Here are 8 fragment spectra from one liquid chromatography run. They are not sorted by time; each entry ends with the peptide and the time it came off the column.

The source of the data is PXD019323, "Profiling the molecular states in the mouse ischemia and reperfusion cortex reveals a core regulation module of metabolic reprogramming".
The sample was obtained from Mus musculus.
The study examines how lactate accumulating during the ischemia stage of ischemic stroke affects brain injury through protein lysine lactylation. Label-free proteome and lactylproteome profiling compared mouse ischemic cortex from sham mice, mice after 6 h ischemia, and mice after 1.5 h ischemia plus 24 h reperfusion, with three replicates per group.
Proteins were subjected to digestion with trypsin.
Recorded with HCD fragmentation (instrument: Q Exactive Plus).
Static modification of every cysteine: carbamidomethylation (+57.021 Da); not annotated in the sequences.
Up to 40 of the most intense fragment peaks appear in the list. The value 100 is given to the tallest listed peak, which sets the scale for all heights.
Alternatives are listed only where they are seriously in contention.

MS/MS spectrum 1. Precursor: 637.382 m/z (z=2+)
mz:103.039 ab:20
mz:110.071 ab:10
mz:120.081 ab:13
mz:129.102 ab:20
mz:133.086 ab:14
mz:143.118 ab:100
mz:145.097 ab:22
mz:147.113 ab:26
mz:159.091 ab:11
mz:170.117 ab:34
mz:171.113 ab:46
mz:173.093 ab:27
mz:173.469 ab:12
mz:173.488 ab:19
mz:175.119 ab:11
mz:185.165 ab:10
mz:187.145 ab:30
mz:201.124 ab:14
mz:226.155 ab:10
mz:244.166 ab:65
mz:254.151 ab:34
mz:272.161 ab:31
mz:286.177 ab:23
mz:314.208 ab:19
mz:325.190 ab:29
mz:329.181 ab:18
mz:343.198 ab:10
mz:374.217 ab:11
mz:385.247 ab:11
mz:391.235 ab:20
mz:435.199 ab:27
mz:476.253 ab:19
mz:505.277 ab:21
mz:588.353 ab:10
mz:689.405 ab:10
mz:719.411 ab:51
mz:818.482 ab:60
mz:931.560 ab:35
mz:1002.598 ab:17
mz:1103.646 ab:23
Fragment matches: 147.113 y1, 244.166 y2, 391.235 y3, 505.277 y4, 719.411 y5, 818.482 y6, 931.560 y7, 1002.598 y8, 1103.646 y9, 171.113 b2, 272.161 b3, 343.198 b4, 385.247 b7²⁺, 129.102 y1-H2O, 226.155 y2-H2O, 254.151 b3-H2O, 325.190 b4-H2O, 143.118 a2, 145.097 TA-CO internal, 173.093 TA internal, 201.124 VT internal, 286.177 TAL internal, 314.208 VK[hydroxyisobutyryl] internal, 329.181 K[hydroxyisobutyryl]N internal, 476.253 K[hydroxyisobutyryl]NF internal, 120.081 immonium F
ID: AVTALVK[hydroxyisobutyryl]NFPK
Reliability: fairly confident
Eluted at 30.8 min

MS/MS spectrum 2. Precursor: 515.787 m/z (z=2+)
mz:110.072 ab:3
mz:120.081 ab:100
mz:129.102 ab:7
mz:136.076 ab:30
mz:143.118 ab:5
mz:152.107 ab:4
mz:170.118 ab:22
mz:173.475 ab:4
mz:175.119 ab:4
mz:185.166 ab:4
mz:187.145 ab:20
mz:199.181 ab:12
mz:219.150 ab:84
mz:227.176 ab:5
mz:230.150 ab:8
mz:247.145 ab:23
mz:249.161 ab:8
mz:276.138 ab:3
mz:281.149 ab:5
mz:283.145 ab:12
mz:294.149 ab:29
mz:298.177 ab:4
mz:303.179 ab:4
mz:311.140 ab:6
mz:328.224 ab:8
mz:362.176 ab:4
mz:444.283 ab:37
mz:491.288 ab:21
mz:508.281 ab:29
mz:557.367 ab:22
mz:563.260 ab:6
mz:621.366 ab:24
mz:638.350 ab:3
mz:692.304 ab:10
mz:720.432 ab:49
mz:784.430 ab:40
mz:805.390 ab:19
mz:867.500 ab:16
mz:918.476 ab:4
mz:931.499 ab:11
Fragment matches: 294.149 y2, 508.281 y3, 621.366 y4, 784.430 y5, 931.499 y6, 247.145 b2, 129.102 y1-H2O, 230.150 y2-CH4SO, 276.138 y2-H2O, 444.283 y3-CH4SO, 557.367 y4-CH4SO, 720.432 y5-CH4SO, 867.500 y6-CH4SO, 219.150 a2, 283.145 FY-CO internal, 311.140 FY internal, 328.224 LK[hydroxyisobutyryl] internal, 362.176 K[hydroxyisobutyryl]M[Oxidation] internal, 491.288 YLK[hydroxyisobutyryl] internal, 120.081 immonium F, 136.076 immonium Y
ID: VFYLK[hydroxyisobutyryl]M[Oxidation]K
Reliability: fairly confident
Eluted at 23.5 min

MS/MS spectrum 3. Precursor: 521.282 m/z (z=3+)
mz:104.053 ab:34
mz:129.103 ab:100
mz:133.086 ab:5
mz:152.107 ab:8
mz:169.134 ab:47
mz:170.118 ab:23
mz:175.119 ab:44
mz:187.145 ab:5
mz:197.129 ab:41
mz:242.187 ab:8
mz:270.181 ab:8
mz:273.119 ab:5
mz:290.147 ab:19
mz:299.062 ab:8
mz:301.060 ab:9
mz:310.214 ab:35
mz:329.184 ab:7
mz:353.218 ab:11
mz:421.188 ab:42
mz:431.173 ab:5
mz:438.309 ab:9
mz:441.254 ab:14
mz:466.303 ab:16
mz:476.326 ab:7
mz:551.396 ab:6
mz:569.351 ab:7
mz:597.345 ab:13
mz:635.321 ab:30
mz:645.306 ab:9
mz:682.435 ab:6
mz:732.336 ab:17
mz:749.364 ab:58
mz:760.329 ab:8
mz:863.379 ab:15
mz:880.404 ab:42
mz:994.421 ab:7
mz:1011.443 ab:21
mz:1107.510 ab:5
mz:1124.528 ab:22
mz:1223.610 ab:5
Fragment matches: 175.119 y1, 290.147 y2, 421.188 y3, 635.321 y4, 749.364 y5, 880.404 y6, 1011.443 y7, 1124.528 y8, 1223.610 y9, 242.187 b2, 438.309 b4, 551.396 b5, 682.435 b6, 273.119 y2-NH3, 732.336 y5-NH3, 863.379 y6-NH3, 994.421 y7-NH3, 1107.510 y8-NH3, 169.134 PV-CO internal, 197.129 PV internal, 310.214 PVL internal, 329.184 NK[hydroxyisobutyryl] internal, 441.254 PVLM internal, 104.053 immonium M
ID: IKPVLMMNK[hydroxyisobutyryl]MDR
Reliability: fairly confident
Eluted at 27.7 min

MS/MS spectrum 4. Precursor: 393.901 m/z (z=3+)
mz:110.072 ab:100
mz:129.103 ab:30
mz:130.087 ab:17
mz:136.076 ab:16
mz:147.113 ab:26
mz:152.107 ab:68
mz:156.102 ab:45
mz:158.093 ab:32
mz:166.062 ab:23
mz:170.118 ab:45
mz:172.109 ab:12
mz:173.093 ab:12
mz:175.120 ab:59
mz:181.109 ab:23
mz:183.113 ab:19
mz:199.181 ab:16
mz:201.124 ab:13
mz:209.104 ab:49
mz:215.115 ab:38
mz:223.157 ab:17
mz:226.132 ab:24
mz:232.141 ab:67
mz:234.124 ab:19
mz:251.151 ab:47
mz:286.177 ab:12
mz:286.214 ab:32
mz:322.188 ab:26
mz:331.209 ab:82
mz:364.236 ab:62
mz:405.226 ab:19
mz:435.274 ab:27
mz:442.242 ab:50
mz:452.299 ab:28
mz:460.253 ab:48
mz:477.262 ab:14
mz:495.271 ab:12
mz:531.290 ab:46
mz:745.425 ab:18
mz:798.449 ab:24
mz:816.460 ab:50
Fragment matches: 175.120 y1, 232.141 y2, 331.209 y3, 460.253 y4, 531.290 y5, 745.425 y6, 816.460 y7, 477.262 y8²⁺, 364.236 b3, 435.274 b4, 158.093 y1-NH3, 215.115 y2-NH3, 442.242 y4-H2O, 798.449 y7-H2O, 199.181 a2, 181.109 HA-CO internal, 209.104 HA internal, 223.157 LH-CO internal, 251.151 LH internal, 286.177 AK[hydroxyisobutyryl] internal, 322.188 LHA internal, 110.072 immonium H
ID: LLHAK[hydroxyisobutyryl]AEVGR
Reliability: fairly confident
Eluted at 12.5 min

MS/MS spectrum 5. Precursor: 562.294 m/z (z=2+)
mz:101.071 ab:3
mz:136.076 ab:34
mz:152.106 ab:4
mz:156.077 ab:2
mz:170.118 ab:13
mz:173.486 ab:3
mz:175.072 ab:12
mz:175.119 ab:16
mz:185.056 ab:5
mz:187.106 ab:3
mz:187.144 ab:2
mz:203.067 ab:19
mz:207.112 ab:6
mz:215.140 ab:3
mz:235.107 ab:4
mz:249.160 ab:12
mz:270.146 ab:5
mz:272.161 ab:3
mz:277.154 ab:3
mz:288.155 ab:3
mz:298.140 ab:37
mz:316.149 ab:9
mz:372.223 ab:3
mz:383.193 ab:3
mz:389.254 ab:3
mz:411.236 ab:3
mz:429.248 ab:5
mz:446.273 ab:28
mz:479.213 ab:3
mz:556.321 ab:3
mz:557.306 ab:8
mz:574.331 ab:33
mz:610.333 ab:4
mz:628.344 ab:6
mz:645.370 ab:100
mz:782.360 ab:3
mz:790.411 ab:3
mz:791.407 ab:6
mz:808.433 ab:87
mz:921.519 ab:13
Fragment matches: 175.119 y1, 389.254 y2, 446.273 y3, 574.331 y4, 645.370 y5, 808.433 y6, 921.519 y7, 203.067 b2, 316.149 b3, 479.213 b4, 372.223 y2-NH3, 429.248 y3-NH3, 556.321 y4-H2O, 557.306 y4-NH3, 628.344 y5-NH3, 791.407 y6-NH3, 185.056 b2-H2O, 298.140 b3-H2O, 175.072 a2, 288.155 a3, 207.112 YA-CO internal, 235.107 YA internal, 249.160 LY-CO internal, 272.161 GK[hydroxyisobutyryl] internal, 277.154 LY internal, 101.071 immonium Q, 136.076 immonium Y
ID: DSLYAQGK[hydroxyisobutyryl]R
Reliability: fairly confident
Eluted at 12.8 min

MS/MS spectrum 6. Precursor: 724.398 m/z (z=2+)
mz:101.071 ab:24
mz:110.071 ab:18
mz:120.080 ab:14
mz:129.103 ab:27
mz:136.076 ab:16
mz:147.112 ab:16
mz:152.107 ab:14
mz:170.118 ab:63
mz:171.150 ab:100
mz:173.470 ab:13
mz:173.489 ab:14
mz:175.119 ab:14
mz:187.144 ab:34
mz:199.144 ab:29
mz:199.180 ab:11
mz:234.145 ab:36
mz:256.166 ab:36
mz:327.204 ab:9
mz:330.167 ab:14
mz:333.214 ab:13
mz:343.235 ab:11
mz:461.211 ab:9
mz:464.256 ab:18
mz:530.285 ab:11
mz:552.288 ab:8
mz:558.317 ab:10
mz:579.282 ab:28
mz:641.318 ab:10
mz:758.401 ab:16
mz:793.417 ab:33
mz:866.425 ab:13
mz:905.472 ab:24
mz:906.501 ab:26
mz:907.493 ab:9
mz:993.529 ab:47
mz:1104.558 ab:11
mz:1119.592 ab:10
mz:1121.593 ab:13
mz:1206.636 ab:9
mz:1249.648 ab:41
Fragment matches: 147.112 y1, 234.145 y2, 333.214 y3, 464.256 y4, 579.282 y5, 793.417 y6, 906.501 y7, 993.529 y8, 1121.593 y9, 1249.648 y11, 199.144 b2, 256.166 b3, 327.204 b4, 129.103 y1-H2O, 1104.558 y9-NH3, 552.288 y9-H2O²⁺, 171.150 a2, 330.167 K[hydroxyisobutyryl]D internal, 461.211 K[hydroxyisobutyryl]DM internal, 530.285 SLK[hydroxyisobutyryl]D internal, 101.071 immonium Q
ID: VVGAQSLK[hydroxyisobutyryl]DMVSK
Reliability: fairly confident
Eluted at 30.5 min

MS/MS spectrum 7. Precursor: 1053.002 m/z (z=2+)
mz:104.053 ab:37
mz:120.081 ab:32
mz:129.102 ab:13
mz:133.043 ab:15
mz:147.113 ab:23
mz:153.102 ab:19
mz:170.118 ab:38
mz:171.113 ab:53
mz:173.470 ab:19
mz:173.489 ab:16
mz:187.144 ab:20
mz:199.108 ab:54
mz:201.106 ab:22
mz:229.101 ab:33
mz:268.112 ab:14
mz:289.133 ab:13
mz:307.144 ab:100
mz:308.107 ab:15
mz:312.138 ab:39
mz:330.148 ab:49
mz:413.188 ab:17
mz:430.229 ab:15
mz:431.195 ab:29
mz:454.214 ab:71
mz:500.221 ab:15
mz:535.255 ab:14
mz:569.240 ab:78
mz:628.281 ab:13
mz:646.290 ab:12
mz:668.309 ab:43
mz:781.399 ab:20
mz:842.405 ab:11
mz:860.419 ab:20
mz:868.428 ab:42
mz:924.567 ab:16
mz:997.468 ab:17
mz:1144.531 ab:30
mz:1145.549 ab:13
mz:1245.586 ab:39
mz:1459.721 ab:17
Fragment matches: 147.113 y1, 307.144 y2, 454.214 y3, 569.240 y4, 668.309 y5, 781.399 y6, 868.428 y7, 997.468 y8, 1144.531 y9, 1245.586 y10, 1459.721 y11, 199.108 b2, 330.148 b3, 431.195 b4, 646.290 b6, 860.419 b7, 129.102 y1-H2O, 289.133 y2-H2O, 312.138 b3-H2O, 413.188 b4-H2O, 500.221 b5-H2O, 628.281 b6-H2O, 842.405 b7-H2O, 171.113 a2, 201.106 PM-CO internal, 229.101 PM internal, 308.107 FC internal, 430.229 SQK[hydroxyisobutyryl] internal, 104.053 immonium M, 120.081 immonium F, 133.043 immonium C(cam)
ID: TPMTSQK[hydroxyisobutyryl]TFESLVDFCK
Reliability: fairly confident
Eluted at 41.1 min

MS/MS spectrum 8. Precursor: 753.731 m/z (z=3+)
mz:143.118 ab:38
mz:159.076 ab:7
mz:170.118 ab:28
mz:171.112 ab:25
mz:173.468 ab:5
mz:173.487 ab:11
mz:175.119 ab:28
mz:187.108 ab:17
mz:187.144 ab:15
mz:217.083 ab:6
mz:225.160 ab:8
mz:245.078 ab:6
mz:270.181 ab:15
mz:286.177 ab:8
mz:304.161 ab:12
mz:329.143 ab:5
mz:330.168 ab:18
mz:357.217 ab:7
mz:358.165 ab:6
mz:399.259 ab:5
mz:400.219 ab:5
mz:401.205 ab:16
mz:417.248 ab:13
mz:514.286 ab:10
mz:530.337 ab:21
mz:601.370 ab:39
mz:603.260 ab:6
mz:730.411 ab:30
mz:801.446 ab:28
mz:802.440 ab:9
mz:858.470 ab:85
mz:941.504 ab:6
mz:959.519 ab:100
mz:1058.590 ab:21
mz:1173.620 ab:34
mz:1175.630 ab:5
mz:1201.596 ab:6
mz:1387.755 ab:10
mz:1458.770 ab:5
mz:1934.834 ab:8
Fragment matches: 175.119 y1, 304.161 y2, 417.248 y3, 530.337 y4, 601.370 y5, 730.411 y6, 801.446 y7, 858.470 y8, 959.519 y9, 1058.590 y10, 1173.620 y11, 1387.755 y12, 1458.770 y13, 171.112 b2, 270.181 b3, 357.217 b4, 1201.596 b11, 400.219 y3-NH3, 941.504 y9-H2O, 143.118 a2, 159.076 TG internal, 187.108 VS internal, 217.083 DE-CO internal, 245.078 DE internal, 286.177 AK[hydroxyisobutyryl] internal, 330.168 K[hydroxyisobutyryl]D internal, 399.259 LAK[hydroxyisobutyryl] internal, 401.205 AK[hydroxyisobutyryl]D internal, 514.286 LAK[hydroxyisobutyryl]D internal
ID: GLVSSDELAK[hydroxyisobutyryl]DVTGAEALLER
Reliability: fairly confident
Eluted at 46.4 min